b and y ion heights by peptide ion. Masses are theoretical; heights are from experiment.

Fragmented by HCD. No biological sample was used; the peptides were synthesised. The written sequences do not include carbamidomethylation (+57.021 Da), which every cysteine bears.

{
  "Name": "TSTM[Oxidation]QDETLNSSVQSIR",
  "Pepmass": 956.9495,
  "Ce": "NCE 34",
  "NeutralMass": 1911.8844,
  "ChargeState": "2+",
  "peak_mz": [175.119, 288.203, 290.135, 375.235, 503.294, 602.362, 689.394, 776.426, 890.469, 1003.553, 1104.601, 1233.643, 1348.670, 1476.729],
  "relInt": [49, 10, 8, 35, 36, 10, 20, 55, 100, 69, 78, 61, 76, 39],
  "ann": ["y1", "y2", "b3", "y3", "y4", "y5", "y6", "y7", "y8", "y9", "y10", "y11", "y12", "y13"]
}

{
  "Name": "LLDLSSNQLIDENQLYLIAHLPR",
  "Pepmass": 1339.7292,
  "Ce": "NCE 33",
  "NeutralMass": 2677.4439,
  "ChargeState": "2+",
  "peak_mz": [175.119, 272.172, 342.202, 385.256, 522.315, 593.352, 706.436, 819.520, 871.452, 982.583, 984.536, 1095.667, 1337.769, 1466.811, 1581.838, 1694.922, 1808.006],
  "relInt": [30, 77, 81, 43, 36, 91, 52, 59, 35, 57, 30, 34, 42, 51, 100, 61, 28],
  "ann": ["y1", "y2", "b3", "y3", "y4", "y5", "y6", "y7", "b8", "y8", "b9", "y9", "y11", "y12", "y13", "y14", "y15"]
}

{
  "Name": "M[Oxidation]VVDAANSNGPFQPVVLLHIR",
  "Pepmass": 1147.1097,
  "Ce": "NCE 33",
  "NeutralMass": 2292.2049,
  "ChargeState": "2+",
  "peak_mz": [175.119, 247.111, 288.203, 346.180, 425.262, 461.206, 532.244, 538.346, 651.430, 750.498, 849.567, 946.620, 1074.678, 1318.799, 1375.821, 1489.864, 1576.896, 1690.939, 1761.976],
  "relInt": [24, 24, 17, 21, 35, 11, 11, 24, 27, 11, 7, 100, 19, 40, 40, 20, 27, 20, 14],
  "ann": ["y1", "b2", "y2", "b3", "y3", "b4", "b5", "y4", "y5", "y6", "y7", "y8", "y9", "y11", "y12", "y13", "y14", "y15", "y16"]
}

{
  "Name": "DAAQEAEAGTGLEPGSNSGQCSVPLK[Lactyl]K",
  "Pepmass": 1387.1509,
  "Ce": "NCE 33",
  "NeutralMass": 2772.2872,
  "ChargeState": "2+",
  "peak_mz": [187.071, 258.108, 347.229, 515.210, 557.366],
  "relInt": [10, 28, 35, 15, 100],
  "ann": ["b2", "b3", "y2", "b5", "y4"]
}

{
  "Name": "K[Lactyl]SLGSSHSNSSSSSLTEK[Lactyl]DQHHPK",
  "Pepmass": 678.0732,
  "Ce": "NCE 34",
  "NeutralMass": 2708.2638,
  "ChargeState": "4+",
  "peak_mz": [147.113, 201.123, 244.166, 288.155, 381.224, 385.196, 401.239, 481.246, 518.283, 596.291, 646.342, 761.369, 770.351, 808.046, 837.057, 870.413, 927.435, 961.485, 970.951, 1191.575],
  "relInt": [33, 16, 100, 77, 37, 18, 28, 26, 19, 28, 22, 39, 56, 41, 76, 18, 26, 25, 49, 49],
  "ann": ["y1", "b3 2+", "y2", "b2", "y3", "b7 2+", "b3", "y7 2+", "y4", "y9 2+", "y5", "y6", "y21 3+", "y22 3+", "y23 3+", "y15 2+", "y16 2+", "y7", "y17 2+", "y9"]
}

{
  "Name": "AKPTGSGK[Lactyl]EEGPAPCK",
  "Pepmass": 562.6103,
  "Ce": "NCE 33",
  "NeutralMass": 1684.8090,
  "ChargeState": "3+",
  "peak_mz": [147.113, 200.139, 315.157, 629.308, 644.796, 690.344, 799.431, 928.473, 1282.627],
  "relInt": [16, 64, 68, 100, 18, 16, 25, 15, 11],
  "ann": ["y1", "b2", "y6 2+", "y6", "y12 2+", "b14 2+", "b8", "b9", "b13"]
}

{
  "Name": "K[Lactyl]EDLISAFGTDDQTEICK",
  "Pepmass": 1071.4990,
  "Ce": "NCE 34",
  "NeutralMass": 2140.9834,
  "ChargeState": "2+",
  "peak_mz": [147.113, 330.166, 445.193, 558.277],
  "relInt": [25, 49, 100, 47],
  "ann": ["y1", "b2", "b3", "b4"]
}

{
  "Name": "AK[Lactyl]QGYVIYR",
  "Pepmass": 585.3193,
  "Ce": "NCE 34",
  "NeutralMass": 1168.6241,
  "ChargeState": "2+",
  "peak_mz": [175.119, 272.160, 338.182, 400.219, 451.266, 550.335, 713.398, 770.420, 898.478],
  "relInt": [27, 33, 13, 5, 11, 10, 9, 64, 100],
  "ann": ["y1", "b2", "y2", "b3", "y3", "y4", "y5", "y6", "y7"]
}

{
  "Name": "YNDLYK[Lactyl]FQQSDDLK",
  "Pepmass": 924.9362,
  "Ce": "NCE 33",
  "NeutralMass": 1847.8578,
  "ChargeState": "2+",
  "peak_mz": [147.113, 260.197, 278.114, 375.224, 393.140, 490.251, 506.225, 577.283, 669.288, 705.341, 786.383, 833.400, 980.468, 1180.584, 1343.648, 1456.732, 1571.759],
  "relInt": [21, 29, 26, 11, 100, 8, 12, 28, 4, 20, 2, 17, 70, 52, 46, 7, 7],
  "ann": ["y1", "y2", "b2", "y3", "b3", "y4", "b4", "y5", "b5", "y6", "y12 2+", "y7", "y8", "y9", "y10", "y11", "y12"]
}

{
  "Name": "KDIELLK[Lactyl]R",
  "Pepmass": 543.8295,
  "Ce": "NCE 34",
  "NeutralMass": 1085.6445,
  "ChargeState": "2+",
  "peak_mz": [175.119, 244.129, 357.213, 375.235, 488.319, 601.403, 730.446],
  "relInt": [82, 3, 100, 91, 56, 75, 26],
  "ann": ["y1", "b2", "b3", "y2", "y3", "y4", "y5"]
}

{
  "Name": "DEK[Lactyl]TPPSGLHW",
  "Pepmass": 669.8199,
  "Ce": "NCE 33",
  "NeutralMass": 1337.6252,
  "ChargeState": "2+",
  "peak_mz": [205.097, 245.077, 300.150, 342.156, 397.203, 445.193, 512.262, 546.241, 599.294, 696.346, 793.399, 827.378, 894.447],
  "relInt": [2, 9, 2, 19, 12, 41, 2, 8, 6, 18, 100, 2, 20],
  "ann": ["y1", "b2", "y5 2+", "y2", "y7 2+", "b3", "y4", "b4", "y5", "y6", "y7", "b7", "y8"]
}

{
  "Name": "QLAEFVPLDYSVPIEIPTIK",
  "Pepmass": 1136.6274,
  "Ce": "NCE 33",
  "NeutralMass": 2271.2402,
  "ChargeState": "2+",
  "peak_mz": [147.113, 242.150, 260.197, 313.187, 361.245, 442.230, 458.297, 571.381, 589.298, 688.366, 700.424, 910.561, 1009.629, 1096.661, 1259.725, 1374.751, 1487.836, 1584.888, 1683.957],
  "relInt": [4, 30, 10, 32, 4, 26, 100, 20, 19, 11, 12, 91, 9, 6, 13, 6, 3, 63, 8],
  "ann": ["y1", "b2", "y2", "b3", "y3", "b4", "y4", "y5", "b5", "b6", "y6", "y8", "y9", "y10", "y11", "y12", "y13", "y14", "y15"]
}